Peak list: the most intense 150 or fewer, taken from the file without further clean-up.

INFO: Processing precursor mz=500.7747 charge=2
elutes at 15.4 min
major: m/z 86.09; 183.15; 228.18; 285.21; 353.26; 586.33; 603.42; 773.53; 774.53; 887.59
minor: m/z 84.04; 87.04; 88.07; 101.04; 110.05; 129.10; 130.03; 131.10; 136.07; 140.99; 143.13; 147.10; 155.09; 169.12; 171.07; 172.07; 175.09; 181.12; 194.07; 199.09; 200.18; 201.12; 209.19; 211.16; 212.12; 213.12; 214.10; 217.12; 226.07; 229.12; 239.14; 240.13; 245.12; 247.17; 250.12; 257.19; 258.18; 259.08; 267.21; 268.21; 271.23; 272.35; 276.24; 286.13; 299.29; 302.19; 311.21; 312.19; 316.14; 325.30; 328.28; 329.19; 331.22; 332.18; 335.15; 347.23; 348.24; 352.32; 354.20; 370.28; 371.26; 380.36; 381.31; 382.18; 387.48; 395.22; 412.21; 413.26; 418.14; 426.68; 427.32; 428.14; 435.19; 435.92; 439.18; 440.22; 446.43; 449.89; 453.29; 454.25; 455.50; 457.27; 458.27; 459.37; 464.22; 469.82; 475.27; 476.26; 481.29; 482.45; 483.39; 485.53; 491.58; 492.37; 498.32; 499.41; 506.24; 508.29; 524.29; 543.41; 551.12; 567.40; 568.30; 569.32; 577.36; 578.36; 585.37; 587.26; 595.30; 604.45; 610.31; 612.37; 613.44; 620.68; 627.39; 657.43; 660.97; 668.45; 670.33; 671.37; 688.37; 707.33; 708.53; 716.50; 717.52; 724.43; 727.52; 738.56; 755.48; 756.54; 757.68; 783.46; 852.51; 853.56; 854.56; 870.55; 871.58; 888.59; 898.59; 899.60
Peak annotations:
| m/z | ion |
|---|---|
| 147.10 | y1 +K |
| 276.24 | y2 +E |
| 347.23 | y3 +A |
| 475.27 | y4 +Q |
| 603.42 | y5 +Q |
| 716.50 | y6 +I |
| 773.53 | y7 +G |
| 887.59 | y8 +N |
| 228.18 | b2 +LN |
| 285.21 | b3 +G |
| 129.10 | y1-H2O |
| 258.18 | y2-H2O |
| 329.19 | y3-H2O |
| 457.27 | y4-H2O |
| 458.27 | y4-NH3 |
| 585.37 | y5-H2O |
| 586.33 | y5-NH3 |
| 870.55 | y8-NH3 |
| 211.16 | b2-NH3 |
| 267.21 | b3-H2O |
| 268.21 | b3-NH3 |
| 200.18 | a2 |
| 257.19 | a3 |
| 459.37 | y4-NH3 isotope |
| 476.26 | y4 isotope |
| 587.26 | y5-NH3 isotope |
| 604.45 | y5 isotope |
| 717.52 | y6 isotope |
| 774.53 | y7 isotope |
| 871.58 | y8-NH3 isotope |
| 888.59 | y8 isotope |
Top candidate: LNGIQQAEK
Probability: 99%
Alternative assignments: n/a
Formula: C42H73N13O15
Calculated mass: 999.5349 Da
Matched intensity: 45%
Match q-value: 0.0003

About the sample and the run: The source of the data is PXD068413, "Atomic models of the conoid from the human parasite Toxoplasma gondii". The sample under study is from Toxoplasma gondii. Enzyme used for proteolysis: trypsin. The mass spectrometer was Orbitrap Eclipse. Fragment masses are of low resolution, good to about 0.5 m/z.